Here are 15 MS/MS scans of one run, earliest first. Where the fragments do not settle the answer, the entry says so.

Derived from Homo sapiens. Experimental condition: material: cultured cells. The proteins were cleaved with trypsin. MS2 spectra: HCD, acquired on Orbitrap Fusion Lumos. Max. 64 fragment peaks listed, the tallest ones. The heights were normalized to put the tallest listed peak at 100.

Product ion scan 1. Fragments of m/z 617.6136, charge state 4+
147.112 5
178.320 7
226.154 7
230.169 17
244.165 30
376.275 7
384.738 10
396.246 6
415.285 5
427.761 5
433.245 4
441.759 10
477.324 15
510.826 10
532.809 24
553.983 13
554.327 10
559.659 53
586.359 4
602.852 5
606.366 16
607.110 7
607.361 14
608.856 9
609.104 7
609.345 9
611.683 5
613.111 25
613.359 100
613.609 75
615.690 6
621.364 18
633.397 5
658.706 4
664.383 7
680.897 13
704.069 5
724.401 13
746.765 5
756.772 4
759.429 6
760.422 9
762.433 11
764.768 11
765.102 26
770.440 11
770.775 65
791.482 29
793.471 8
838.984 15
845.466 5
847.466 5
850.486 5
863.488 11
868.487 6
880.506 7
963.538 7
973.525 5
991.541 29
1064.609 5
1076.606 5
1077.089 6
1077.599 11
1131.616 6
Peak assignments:
376.275 y1 +K(+229.16)
477.324 y2 +T
606.366 y3 +E
510.826 y5²⁺ +GK(+229.16)
680.897 y8²⁺ +PQD
554.327 b7²⁺
724.401 b10²⁺ +PQD
621.364 b12³⁺ +GK(+229.16)
664.383 b13³⁺ +E
613.111 precursor-H2O⁴⁺
613.359 precursor-NH3⁴⁺
230.169 whole tag
613.609 precursor-NH3⁴⁺ M+1
Peptide call: RRPENPK(+229.16)PQDGK(+229.16)ETK(+229.16) (85%) / something unlisted (15%)
Precursor error: -0.9 ppm
Share of listed intensity explained: 36%
Protein's organism: Homo sapiens
Precursor neutral mass: 2466.425 Da
Residues whose order the peaks leave open: R1-K7, P8-D10, G11-K12

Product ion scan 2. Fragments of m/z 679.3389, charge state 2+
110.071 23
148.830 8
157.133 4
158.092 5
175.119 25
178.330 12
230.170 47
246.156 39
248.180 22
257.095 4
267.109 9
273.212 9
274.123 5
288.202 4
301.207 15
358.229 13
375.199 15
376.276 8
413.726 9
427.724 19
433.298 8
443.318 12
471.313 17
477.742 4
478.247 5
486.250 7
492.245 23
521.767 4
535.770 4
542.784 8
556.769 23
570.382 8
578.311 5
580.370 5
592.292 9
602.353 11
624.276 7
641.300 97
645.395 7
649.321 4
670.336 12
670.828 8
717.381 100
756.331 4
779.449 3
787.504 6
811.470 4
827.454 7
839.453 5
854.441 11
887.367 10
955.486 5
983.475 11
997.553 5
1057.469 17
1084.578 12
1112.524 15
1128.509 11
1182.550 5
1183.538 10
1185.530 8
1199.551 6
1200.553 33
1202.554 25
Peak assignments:
175.119 y1 +R
246.156 y2 +A
375.199 y3 +E
641.300 y5 +HE
756.331 y6 +D
887.367 y7 +M
1057.469 y9 +GI
301.207 b1 +(+229.16)-A
358.229 b2 +G
471.313 b3 +I
602.353 b4 +M
717.381 b5 +D
854.441 b6 +H
427.724 b6²⁺
983.475 b7 +E
492.245 b7²⁺
1112.524 b8 +E
556.769 b8²⁺
158.092 y1-NH3
624.276 y5-NH3
273.212 a1
443.318 a3
955.486 a7
670.336 precursor-H2O²⁺
670.828 precursor-NH3²⁺
267.109 int HE
110.071 Imm-H
230.170 whole tag
Peptide call: (+229.16)-AGIMDHEEAR (99%)
Precursor error: -1.9 ppm
Share of listed intensity explained: 67%
Protein's organism: Homo sapiens
Precursor neutral mass: 1356.663 Da
Residues whose order the peaks leave open: none

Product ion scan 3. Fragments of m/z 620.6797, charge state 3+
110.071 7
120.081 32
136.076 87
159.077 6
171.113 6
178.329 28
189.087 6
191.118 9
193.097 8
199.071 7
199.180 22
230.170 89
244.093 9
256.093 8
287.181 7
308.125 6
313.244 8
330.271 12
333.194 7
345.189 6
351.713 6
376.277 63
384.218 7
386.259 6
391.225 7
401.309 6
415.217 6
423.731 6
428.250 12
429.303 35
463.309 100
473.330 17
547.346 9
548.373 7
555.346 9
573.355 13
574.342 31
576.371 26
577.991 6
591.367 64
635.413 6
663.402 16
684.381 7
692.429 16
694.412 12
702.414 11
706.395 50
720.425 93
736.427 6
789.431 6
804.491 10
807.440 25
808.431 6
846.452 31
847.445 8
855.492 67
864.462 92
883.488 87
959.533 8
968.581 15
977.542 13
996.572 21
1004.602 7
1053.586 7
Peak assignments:
376.277 y1 +K(+229.16)
463.309 y2 +S
591.367 y3 +Q
706.395 y4 +D
807.440 y5 +T
864.462 y6 +G
977.542 y7 +L
429.303 b2 +K(+229.16)A
576.371 b3 +F
663.402 b4 +S
720.425 b5 +G
883.488 b6 +Y
996.572 b7 +L
1053.586 b8 +G
573.355 y3-H2O
574.342 y3-NH3
287.181 y3-H2O²⁺
345.189 y4-NH3²⁺
789.431 y5-H2O
846.452 y6-H2O
423.731 y6-H2O²⁺
959.533 y7-H2O
702.414 b5-H2O
351.713 b5-H2O²⁺
330.271 a1
401.309 a2
548.373 a3
692.429 a5
855.492 a6
968.581 a7
159.077 int GT
171.113 int LG
244.093 int DQ
308.125 int SGY
120.081 Imm-F
136.076 Imm-Y
230.170 whole tag
Peptide call: K(+229.16)AFSGYLGTDQSK(+229.16) (90%) / (+229.16)-KAFSGYLGTDQSK(+229.16) (10%)
Precursor error: -1.2 ppm
Share of listed intensity explained: 82%
Protein's organism: Homo sapiens
Precursor neutral mass: 1859.017 Da
Residues whose order the peaks leave open: K1-A2

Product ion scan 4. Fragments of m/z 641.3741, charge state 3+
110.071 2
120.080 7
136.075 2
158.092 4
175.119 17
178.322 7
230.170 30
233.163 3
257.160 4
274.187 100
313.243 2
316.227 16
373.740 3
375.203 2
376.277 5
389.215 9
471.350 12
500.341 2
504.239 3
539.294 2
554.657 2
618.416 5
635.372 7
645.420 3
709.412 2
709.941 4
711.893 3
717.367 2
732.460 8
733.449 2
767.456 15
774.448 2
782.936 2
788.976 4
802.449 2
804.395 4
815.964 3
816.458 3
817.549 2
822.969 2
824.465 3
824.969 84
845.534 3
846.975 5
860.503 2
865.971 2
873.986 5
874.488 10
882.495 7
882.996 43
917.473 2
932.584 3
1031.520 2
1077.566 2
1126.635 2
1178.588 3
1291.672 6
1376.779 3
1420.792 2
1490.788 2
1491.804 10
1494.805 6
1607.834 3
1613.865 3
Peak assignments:
175.119 y1 +R
274.187 y2 +V
389.215 y3 +D
504.239 y4 +D
1077.566 y7 +SK(+229.16)E
539.294 y7²⁺
782.936 y11²⁺
471.350 b2 +(+229.16)-KL
618.416 b3 +F
732.460 b4 +N
845.534 b5 +L
932.584 b6 +S
645.420 b7²⁺ +K(+229.16)
709.941 b8²⁺ +E
767.456 b9²⁺ +D
824.969 b10²⁺ +D
158.092 y1-NH3
257.160 y2-NH3
815.964 b10-H2O²⁺
816.458 b10-NH3²⁺
817.549 a5
635.372 precursor-H2O³⁺
375.203 int LFN
120.080 Imm-F
230.170 whole tag
Peptide call: (+229.16)-KLFNLSK(+229.16)EDDVR (55%) / K(+229.16)LFNLSK(+229.16)EDDVR (45%)
Protein's organism: Homo sapiens
Precursor neutral mass: 1921.100 Da

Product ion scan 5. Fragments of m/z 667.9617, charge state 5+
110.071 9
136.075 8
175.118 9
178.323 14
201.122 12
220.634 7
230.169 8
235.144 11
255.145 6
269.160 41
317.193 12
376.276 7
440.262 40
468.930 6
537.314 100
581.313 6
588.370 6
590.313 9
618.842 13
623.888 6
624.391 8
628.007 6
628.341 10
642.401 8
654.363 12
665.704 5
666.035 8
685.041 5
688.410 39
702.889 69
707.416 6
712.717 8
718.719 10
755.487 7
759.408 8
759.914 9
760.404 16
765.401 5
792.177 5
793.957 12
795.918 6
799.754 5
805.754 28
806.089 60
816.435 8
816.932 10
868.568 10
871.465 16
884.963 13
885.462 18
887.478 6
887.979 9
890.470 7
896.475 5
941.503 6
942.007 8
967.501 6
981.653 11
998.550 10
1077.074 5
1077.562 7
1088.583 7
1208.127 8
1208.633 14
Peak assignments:
175.118 y1 +R
440.262 y4 +PAP
220.634 y4²⁺
537.314 y5 +P
269.160 y5²⁺
707.416 y7 +GI
967.501 y18²⁺
759.408 b11²⁺
816.435 b12²⁺ +N
884.963 b13²⁺ +H
590.313 b13³⁺
941.503 b14²⁺ +L
628.007 b14³⁺
665.704 b15³⁺ +L
1077.074 b17²⁺ +GT
1208.127 b19²⁺ +FD
805.754 b19³⁺
998.550 b25³⁺
255.145 y2-NH3
317.193 y6-NH3²⁺
235.144 a2
110.071 Imm-H
136.075 Imm-Y
230.169 whole tag
628.341 b14³⁺ M+1
666.035 b15³⁺ M+1
759.914 b11²⁺ M+1
806.089 b19³⁺ M+1
816.932 b12²⁺ M+1
885.462 b13²⁺ M+1
942.007 b14²⁺ M+1
1208.633 b19²⁺ M+1
Peptide call: VYEGERPLTK(+229.16)DNHLLGTFDLTGIPPAPR (90%)
Precursor error: -4.7 ppm
Share of listed intensity explained: 58%
Protein's organism: Homo sapiens
Precursor neutral mass: 3334.772 Da
Residues whose order the peaks leave open: V1-K10, G16-T17, F18-D19, L20-T21, G22-I23, A26-P27

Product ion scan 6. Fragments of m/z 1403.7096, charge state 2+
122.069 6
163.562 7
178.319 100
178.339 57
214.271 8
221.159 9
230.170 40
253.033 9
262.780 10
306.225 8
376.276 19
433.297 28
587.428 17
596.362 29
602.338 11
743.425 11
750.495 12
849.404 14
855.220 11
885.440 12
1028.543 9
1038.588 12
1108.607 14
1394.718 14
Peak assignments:
376.276 y1 +K(+229.16)
433.297 y2 +G
596.362 y3 +Y
743.425 y4 +F
1108.607 y7 +AFF
587.428 b1 +(+229.16)-K(+229.16)
750.495 b2 +Y
849.404 b11²⁺
1394.718 precursor-NH3²⁺
230.170 whole tag
Peptide call: (+229.16)-K(+229.16)YGETANEC(+57.02)GEAFFFYGK(+229.16) picked at isotope +1 (90%)
Share of listed intensity explained: 42%
Protein's organism: Homo sapiens
Precursor neutral mass: 2805.405 Da (M+1 peak)
Residues whose order the peaks leave open: G3-E11, A12-F14

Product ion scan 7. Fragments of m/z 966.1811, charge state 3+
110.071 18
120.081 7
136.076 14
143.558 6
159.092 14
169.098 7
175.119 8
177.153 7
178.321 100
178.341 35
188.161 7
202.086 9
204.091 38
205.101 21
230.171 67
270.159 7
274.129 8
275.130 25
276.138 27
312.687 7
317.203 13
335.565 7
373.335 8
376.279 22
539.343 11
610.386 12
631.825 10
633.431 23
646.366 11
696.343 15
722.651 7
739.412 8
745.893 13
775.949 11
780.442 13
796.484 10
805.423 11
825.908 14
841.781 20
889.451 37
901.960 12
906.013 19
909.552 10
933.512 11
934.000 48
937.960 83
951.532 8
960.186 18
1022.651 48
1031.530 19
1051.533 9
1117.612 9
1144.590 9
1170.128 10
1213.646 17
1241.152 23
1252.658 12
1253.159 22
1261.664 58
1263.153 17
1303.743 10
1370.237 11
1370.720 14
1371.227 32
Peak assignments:
376.279 y1 +K(+229.16)
539.343 y2 +Y
610.386 y3 +A
796.484 y5 +SV
1022.651 y7 +LL
933.512 y14²⁺
1241.152 y20²⁺
317.203 b1 +(+229.16)-S
646.366 b4 +VTE
1031.530 b8
937.960 b15²⁺
1213.646 b10-H2O
960.186 precursor-H2O³⁺
136.076 Imm-Y
230.171 whole tag
Peptide call: (+229.16)-SVTEQGAELSNEERN(+0.98)LLSVAYK(+229.16) (60%) / (+229.16)-SVTEQGAELSN(+0.98)EERNLLSVAYK(+229.16) (35%)
Protein's organism: Homo sapiens
Precursor neutral mass: 2895.521 Da

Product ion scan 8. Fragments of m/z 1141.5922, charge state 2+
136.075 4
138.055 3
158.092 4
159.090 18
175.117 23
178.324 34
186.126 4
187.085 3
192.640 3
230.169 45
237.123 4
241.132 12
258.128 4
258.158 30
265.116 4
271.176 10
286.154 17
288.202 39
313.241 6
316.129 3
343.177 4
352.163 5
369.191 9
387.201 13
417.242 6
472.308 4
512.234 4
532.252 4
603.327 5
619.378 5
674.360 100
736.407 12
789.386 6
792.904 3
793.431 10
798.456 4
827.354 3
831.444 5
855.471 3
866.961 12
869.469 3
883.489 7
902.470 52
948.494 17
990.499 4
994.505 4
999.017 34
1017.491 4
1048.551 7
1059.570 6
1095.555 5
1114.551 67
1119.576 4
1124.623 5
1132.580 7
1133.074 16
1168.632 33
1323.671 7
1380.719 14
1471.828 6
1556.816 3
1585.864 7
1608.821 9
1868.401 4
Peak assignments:
175.117 y1 +R
288.202 y2 +L
417.242 y3 +E
603.327 y4 +W
674.360 y5 +A
789.386 y6 +D
902.470 y7 +I
1017.491 y8 +D
1114.551 y9 +P
736.407 y10²⁺ +K(+229.16)
793.431 y11²⁺ +N
866.961 y12²⁺ +F
948.494 y13²⁺ +Y
999.017 y14²⁺ +T
1048.551 y15²⁺ +V
286.154 b2 +WV
387.201 b3 +T
1168.632 b7
1380.719 b9 +PD
1608.821 b11 +ID
158.092 y1-NH3
271.176 y2-NH3
990.499 y14-NH3²⁺
369.191 b3-H2O
532.252 b4-H2O
258.158 a2
1132.580 precursor-H2O²⁺
1133.074 precursor-NH3²⁺
237.123 int TY-CO
265.116 int TY
316.129 int WE
472.308 int NK(+229.16)
512.234 int PDIDA
619.378 int FNK(+229.16)
136.075 Imm-Y
159.090 Imm-W
230.169 whole tag
Peptide call: WVTYFNK(+229.16)PDIDAWELR (99%)
Precursor error: -1.6 ppm
Share of listed intensity explained: 81%
Protein's organism: Homo sapiens
Precursor neutral mass: 2281.170 Da
Residues whose order the peaks leave open: none

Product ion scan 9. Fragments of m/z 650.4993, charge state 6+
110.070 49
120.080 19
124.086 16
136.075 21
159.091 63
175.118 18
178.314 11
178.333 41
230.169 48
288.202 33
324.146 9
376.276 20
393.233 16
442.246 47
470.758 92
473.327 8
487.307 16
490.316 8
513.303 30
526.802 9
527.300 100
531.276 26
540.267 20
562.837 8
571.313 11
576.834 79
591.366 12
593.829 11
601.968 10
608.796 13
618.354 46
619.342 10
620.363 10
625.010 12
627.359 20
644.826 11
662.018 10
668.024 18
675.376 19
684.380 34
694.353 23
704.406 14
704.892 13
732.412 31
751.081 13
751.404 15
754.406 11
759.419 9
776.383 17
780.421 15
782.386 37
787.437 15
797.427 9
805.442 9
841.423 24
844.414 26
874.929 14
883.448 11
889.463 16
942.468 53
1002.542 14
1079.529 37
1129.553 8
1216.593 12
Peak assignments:
175.118 y1 +R
288.202 y2 +L
694.353 y5 +YNE
841.423 y6 +F
942.468 y7 +T
1079.529 y8 +H
540.267 y8²⁺
1216.593 y9 +H
608.796 y9²⁺
625.010 y12³⁺ +K(+229.16)IW
668.024 y13³⁺ +E
782.386 y16³⁺ +DD(-18.01)M
844.414 y17³⁺ +W
393.233 b1 +(+229.16)-Y
732.412 b4 +PIE
576.834 b8²⁺
627.359 b9²⁺ +T
684.380 b10²⁺ +N
883.448 b13²⁺ +WDD(-18.01)
618.354 b9-H2O²⁺
675.376 b10-H2O²⁺
874.929 b13-NH3²⁺
324.146 int WH
487.307 int EK(+229.16)
110.070 Imm-H
120.080 Imm-F
136.075 Imm-Y
159.091 Imm-W
230.169 whole tag
Peptide call: (+229.16)-YPIEHGIITNWDD(-18.01)MEK(+229.16)IWHHTFYNELR (35%) / (+229.16)-YPIEHGIITNWD(-18.01)DMEK(+229.16)IWHHTFYNELR (35%) / (+229.16)-YPIEHGIIT(-18.01)NWDDMEK(+229.16)IWHHTFYNELR (10%) / something unlisted (20%)
Precursor neutral mass: 3896.952 Da

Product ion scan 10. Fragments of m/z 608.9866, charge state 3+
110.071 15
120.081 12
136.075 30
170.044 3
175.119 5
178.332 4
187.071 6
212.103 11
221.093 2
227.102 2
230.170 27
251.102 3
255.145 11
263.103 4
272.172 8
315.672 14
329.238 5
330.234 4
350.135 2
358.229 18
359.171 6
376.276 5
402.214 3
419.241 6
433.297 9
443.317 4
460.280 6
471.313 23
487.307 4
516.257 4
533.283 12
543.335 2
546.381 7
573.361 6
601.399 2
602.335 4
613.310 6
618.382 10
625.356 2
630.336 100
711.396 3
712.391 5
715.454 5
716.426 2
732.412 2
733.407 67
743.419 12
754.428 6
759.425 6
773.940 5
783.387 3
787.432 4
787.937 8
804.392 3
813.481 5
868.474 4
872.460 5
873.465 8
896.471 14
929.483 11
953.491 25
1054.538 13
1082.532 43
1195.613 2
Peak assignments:
175.119 y1 +R
272.172 y2 +P
419.241 y3 +F
533.283 y4 +N
630.336 y5 +P
315.672 y5²⁺
743.419 y6 +I
872.460 y7 +E
929.483 y8 +G
358.229 b1 +(+229.16)-Q
471.313 b2 +I
618.382 b3 +F
733.407 b4 +D
896.471 b5 +Y
953.491 b6 +G
1082.532 b7 +E
1195.613 b8 +I
255.145 y2-NH3
402.214 y3-NH3
516.257 y4-NH3
613.310 y5-NH3
330.234 a1
443.317 a2
868.474 a5
1054.538 a7
187.071 int GE
212.103 int PN
221.093 int YG
263.103 int FD
350.135 int YGE
359.171 int PNF
120.081 Imm-F
136.075 Imm-Y
230.170 whole tag
Peptide call: (+229.16)-QIFDYGEIPNFPR (99%)
Precursor error: -1.6 ppm
Share of listed intensity explained: 78%
Protein's organism: Homo sapiens
Precursor neutral mass: 1823.938 Da
Residues whose order the peaks leave open: none

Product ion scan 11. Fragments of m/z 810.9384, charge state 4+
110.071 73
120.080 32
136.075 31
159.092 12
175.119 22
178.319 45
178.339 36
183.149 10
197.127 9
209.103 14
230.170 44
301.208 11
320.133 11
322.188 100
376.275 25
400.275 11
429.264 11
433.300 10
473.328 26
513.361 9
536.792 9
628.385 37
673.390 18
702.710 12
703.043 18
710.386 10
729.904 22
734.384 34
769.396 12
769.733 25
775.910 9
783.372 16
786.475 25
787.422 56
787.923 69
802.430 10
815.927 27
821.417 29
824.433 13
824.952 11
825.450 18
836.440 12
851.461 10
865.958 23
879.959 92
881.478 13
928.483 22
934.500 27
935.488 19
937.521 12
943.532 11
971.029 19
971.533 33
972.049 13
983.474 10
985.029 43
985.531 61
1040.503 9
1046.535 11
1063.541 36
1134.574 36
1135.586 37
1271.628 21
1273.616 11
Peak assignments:
175.119 y1 +R
322.188 y2 +F
734.384 y6
821.417 y7 +S
934.500 y8 +L
1063.541 y9 +E
1134.574 y10 +A
1271.628 y11 +H
301.208 b1 +(+229.16)-A
400.275 b2 +V
513.361 b3 +I
628.385 b4 +D
729.904 b10²⁺
787.422 b11²⁺ +N(+0.98)
815.927 b12²⁺ +G
879.959 b13²⁺ +Q
928.483 b14²⁺ +P
985.029 b15²⁺ +I
702.710 b16³⁺ +H
769.396 b18³⁺ +AE
197.127 int PV
209.103 int HA
110.071 Imm-H
120.080 Imm-F
159.092 Imm-W
230.170 whole tag
703.043 b16³⁺ M+1
769.733 b18³⁺ M+1
787.923 b11²⁺ M+1
985.531 b15²⁺ M+1
1135.586 y10 M+1
Peptide call: (+229.16)-AVIDLNNRWFN(+0.98)GQPIHAELSPVTDFR picked at isotope +1 (85%) / something unlisted (15%)
Share of listed intensity explained: 66%
Protein's organism: Homo sapiens
Precursor neutral mass: 3239.724 Da (M+1 peak)
Residues whose order the peaks leave open: L5-F10, P21-D24

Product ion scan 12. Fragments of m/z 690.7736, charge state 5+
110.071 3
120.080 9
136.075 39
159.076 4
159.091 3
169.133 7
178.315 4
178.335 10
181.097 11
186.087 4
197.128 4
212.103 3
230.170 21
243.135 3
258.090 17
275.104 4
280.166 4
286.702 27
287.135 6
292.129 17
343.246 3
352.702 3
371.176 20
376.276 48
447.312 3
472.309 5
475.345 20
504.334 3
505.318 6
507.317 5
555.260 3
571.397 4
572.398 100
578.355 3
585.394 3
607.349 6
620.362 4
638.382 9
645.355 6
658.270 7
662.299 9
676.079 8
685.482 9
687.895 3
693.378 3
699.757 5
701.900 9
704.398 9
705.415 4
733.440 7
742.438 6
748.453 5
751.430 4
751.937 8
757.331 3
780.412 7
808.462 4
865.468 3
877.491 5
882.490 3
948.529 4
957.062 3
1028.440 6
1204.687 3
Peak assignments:
376.276 y1 +K(+229.16)
475.345 y2 +V
572.398 y3 +P
286.702 y3²⁺
685.482 y4 +L
343.246 y4²⁺
292.129 b2 +YQ
662.299 b5 +PC(+57.02)L
275.104 b2-NH3
371.176 b3-H2O
159.076 int TG
169.133 int PV-CO
186.087 int GQ
197.128 int PV
243.135 int LE
258.090 int PC(+57.02)
287.135 int TGQ
472.309 int NK(+229.16)
555.260 int PC(+57.02)LPS
585.394 int INK(+229.16)
658.270 int PSTQED
748.453 int INK(+229.16)Y
136.075 Imm-Y
230.170 whole tag
Peptide call: YQPC(+57.02)LPSTQEDVINK(+229.16)YLEATGQLPVK(+229.16) (60%) / something unlisted (40%)
Precursor neutral mass: 3448.832 Da

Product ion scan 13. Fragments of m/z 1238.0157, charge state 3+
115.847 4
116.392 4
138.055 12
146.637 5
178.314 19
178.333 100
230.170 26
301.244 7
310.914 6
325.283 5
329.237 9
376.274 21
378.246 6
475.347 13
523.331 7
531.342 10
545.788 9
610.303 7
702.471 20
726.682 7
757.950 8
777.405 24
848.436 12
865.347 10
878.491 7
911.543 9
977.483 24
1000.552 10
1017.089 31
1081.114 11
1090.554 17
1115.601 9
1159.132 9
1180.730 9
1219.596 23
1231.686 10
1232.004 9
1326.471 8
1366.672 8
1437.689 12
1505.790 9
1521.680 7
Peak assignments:
376.274 y1 +K(+229.16)
475.347 y2 +V
702.471 y4 +QV
911.543 y12²⁺
1017.089 y14²⁺ +PN
1081.114 y15²⁺ +Q
329.237 b1 +(+229.16)-V
531.342 b3 +TT
777.405 b5 +MD
848.436 b6 +A
977.483 b7 +E
1090.554 b8 +L
1219.596 b9 +E
1366.672 b10 +F
1437.689 b11 +A
301.244 a1
1231.686 precursor-H2O³⁺
1232.004 precursor-NH3³⁺
230.170 whole tag
Peptide call: (+229.16)-VTTMDAELEFAIQPNTTGK(+229.16)QLFDQVVK(+229.16) picked at isotope +1 (99%)
Share of listed intensity explained: 52%
Precursor neutral mass: 3711.025 Da (M+1 peak)
Residues whose order the peaks leave open: M4-D5, P14-N15, T16-D23, Q24-V25

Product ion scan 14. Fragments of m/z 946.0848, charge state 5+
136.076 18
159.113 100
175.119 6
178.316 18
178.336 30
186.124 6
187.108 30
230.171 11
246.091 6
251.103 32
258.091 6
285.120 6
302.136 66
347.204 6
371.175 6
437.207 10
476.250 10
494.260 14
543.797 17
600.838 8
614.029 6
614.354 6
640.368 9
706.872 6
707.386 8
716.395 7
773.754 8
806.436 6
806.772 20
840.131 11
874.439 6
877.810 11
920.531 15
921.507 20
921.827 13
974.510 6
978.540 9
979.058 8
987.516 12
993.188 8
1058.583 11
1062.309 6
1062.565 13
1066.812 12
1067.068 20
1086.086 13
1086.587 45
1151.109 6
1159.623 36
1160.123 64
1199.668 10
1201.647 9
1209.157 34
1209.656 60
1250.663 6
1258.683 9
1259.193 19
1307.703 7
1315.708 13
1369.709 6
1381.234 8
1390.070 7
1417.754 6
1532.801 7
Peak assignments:
175.119 y1 +R
347.204 y3 +AT
476.250 y4 +E
920.531 y11²⁺
614.029 y11³⁺
1086.086 y14²⁺ +SED
1159.623 y15²⁺ +F
1209.157 y16²⁺ +V
806.436 y16³⁺
1258.683 y17²⁺ +V
1315.708 y18²⁺ +N
1381.234 y19²⁺ +M
187.108 b2 +SV
302.136 b3 +D
1417.754 b33³⁺
1151.109 y15-NH3²⁺
974.510 b18-H2O²⁺
159.113 a2
371.175 int PC(+57.02)L
640.368 int PC(+57.02)LLR
136.076 Imm-Y
230.171 whole tag
1160.123 y15²⁺ M+1
1209.656 y16²⁺ M+1
1259.193 y17²⁺ M+1
Peptide call: SVDYPC(+57.02)LLRPSYVLSGSAMNVVFSEDEMK(+229.16)K(+229.16)FLEEATR (90%)
Precursor error: -0.5 ppm
Share of listed intensity explained: 55%
Protein's organism: Homo sapiens
Precursor neutral mass: 4725.388 Da
Residues whose order the peaks leave open: S1-V2, Y4-A18, S24-D26, E27-E33, A35-T36

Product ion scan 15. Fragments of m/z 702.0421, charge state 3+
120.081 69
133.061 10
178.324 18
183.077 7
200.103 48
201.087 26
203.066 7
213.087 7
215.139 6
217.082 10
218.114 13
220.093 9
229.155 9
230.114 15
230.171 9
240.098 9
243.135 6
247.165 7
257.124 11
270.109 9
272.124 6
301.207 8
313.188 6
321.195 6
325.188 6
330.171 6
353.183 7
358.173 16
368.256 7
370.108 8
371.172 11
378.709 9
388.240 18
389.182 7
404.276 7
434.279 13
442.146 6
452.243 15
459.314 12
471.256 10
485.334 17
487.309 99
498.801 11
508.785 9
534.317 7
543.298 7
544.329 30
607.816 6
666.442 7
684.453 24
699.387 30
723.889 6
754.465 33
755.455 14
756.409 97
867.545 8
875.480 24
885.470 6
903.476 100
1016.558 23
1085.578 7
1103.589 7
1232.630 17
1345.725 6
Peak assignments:
133.061 y1 +N
220.093 y2 +S
301.207 b1 +(+229.16)-A
544.329 b4 +ATA
754.465 b6 +PL
867.545 b7 +L
203.066 y2-NH3
120.081 Imm-F
230.171 whole tag
Peptide call: (+229.16)-AATAPLLEAVDNLSAFASN (90%)
Precursor error: -0.3 ppm
Share of listed intensity explained: 17%
Protein's organism: Homo sapiens
Precursor neutral mass: 2103.104 Da
Residues whose order the peaks leave open: A2-A4, P5-L6, E8-A17